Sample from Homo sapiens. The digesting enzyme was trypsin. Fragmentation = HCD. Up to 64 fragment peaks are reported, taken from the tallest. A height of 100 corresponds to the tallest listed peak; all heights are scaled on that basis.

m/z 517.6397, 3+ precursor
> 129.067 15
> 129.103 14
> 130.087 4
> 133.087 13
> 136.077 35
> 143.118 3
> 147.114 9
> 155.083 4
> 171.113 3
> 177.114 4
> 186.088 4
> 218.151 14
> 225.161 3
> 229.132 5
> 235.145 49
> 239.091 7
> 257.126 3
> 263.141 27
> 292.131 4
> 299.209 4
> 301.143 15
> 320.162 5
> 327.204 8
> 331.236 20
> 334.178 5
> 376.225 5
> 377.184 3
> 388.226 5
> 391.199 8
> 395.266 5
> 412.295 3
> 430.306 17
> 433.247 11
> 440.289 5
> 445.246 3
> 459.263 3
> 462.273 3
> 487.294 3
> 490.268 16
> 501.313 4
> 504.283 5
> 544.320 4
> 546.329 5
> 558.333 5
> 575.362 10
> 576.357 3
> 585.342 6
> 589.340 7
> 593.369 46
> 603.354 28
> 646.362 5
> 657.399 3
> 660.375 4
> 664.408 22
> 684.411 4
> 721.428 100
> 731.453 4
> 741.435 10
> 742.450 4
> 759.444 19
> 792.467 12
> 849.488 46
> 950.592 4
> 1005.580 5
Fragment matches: y7 at 721.43 | a2 at 235.15 | y5 at 593.37 | y9 at 849.49 | imm Y at 136.08 | b6 at 603.35 | b2 at 263.14 | y6 at 664.41 | y3 at 331.24 | b8 at 759.44 | y4 at 430.31 | internal GA at 129.07 | y1-H2O at 129.10 | y2 at 218.15 | y8 at 792.47 | b4 at 433.25 | a6 at 575.36 | b8-H2O at 741.44 | y1 at 147.11 | internal GAYV at 391.20 | internal GIGV at 327.20 | b6-H2O at 585.34 | y8-NH3 2+ at 388.23 | y11 at 1005.58 | internal AYV at 334.18 | b3 at 376.23 | b5 at 546.33 | b7-H2O at 684.41 | y1-NH3 at 130.09 | internal GAY at 292.13 | a8 at 731.45 | internal GAG at 186.09 | internal IG at 171.11 | internal GAGA at 257.13 | internal IG-CO at 143.12 | y4-H2O at 412.30
Match: YVIGIGVGAGAYVLAK
Match confidence: 0.99
Also possible: nothing close
PTMs: none; Intensity explained: 80%; Taxon: Homo sapiens; Precursor neutral mass: 1549.897 Da; Order taken from the database: Y1-V2